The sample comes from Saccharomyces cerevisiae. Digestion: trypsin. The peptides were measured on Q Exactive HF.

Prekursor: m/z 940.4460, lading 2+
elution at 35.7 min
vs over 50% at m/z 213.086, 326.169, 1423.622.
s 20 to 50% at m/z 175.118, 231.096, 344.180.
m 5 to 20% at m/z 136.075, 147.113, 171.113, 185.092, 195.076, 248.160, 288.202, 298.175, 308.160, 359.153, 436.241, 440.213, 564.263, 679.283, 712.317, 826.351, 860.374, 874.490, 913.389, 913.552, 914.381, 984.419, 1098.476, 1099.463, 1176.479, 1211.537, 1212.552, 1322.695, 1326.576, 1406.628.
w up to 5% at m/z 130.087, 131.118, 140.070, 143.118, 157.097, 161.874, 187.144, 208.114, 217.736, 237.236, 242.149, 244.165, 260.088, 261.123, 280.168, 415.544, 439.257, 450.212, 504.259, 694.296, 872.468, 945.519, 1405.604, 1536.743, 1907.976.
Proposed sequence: ETILPDLNASFDNSDTK 99%
Modifications: none; Molecular formula: C80H126N20O32; Share of listed intensity explained: 64%; Bonds covered: 14 of 16; Precursor neutral mass: 1878.877 Da
Peak annotations: 326.169 [b3-H2O]; 213.086 [b2-H2O]; 1423.622 [y13]; 344.180 [b3]; 231.096 [b2]; 564.263 [y5]; 826.351 [y7]; 913.389 [y8]; 248.160 [y2]; 984.419 [y9]; 712.317 [y13++]; 1098.476 [y10]; 147.113 [y1]; 1326.576 [y12]; 1406.628 [y13-NH3]; 1211.537 [y11]; 679.283 [y6]; 440.213 [internal PDLN]; 439.257 [b4-H2O]; 1405.604 [y13-H2O]; 130.087 [y1-NH3]; 450.212 [y4]